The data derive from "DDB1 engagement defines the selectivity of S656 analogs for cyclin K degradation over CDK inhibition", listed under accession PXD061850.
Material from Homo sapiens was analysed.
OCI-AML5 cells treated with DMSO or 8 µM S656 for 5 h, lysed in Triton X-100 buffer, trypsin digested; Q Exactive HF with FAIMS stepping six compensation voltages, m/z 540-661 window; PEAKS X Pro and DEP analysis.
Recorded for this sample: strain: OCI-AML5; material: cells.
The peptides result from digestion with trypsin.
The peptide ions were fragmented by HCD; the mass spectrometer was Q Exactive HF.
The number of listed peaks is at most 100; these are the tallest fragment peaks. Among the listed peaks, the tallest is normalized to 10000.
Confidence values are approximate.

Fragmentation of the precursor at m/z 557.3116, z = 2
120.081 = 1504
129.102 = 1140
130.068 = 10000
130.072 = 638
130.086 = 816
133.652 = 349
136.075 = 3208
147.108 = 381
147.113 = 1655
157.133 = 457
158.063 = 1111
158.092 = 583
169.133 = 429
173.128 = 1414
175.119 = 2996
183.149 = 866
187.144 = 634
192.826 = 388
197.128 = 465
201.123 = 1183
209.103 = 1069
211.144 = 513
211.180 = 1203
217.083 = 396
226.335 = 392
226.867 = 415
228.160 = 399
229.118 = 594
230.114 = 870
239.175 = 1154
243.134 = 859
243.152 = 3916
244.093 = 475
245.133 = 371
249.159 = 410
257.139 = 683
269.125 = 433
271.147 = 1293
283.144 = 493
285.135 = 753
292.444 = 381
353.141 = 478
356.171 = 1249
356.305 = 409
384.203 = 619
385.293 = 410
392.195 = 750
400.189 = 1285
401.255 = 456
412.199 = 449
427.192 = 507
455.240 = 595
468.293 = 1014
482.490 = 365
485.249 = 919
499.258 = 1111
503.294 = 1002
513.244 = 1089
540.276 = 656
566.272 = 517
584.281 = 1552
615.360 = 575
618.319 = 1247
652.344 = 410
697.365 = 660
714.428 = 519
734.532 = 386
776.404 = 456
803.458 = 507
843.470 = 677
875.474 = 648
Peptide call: [Delta:H(2)C(2)]-MLEVFHAIK
Match probability: 0.85
Calculated mass: 1112.6052 Da
Precursor error: +3.1 ppm
Intensity explained: 45%
Bond coverage: 7 of 8
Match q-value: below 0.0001
Protein match: Coatomer subunit beta (COPB1, P53618)
Protein's organism: Homo sapiens
Residues the ladder does not order: A7-I8
Ion assignments: {"imm F": 120.081, "y1-H2O": 129.102, "a1": 130.068, "y1-NH3": 130.086, "y1": 147.113, "b1": 158.063, "a2": 243.152, "b2": 271.147, "internal FHA": 356.171, "internal VFH": 384.203, "b6^2+": 392.195, "b3": 400.189, "internal VFHA": 455.240, "y4": 468.293, "b4": 499.258, "internal EVFH": 513.244, "y5": 615.360, "y6": 714.428, "y7": 843.470}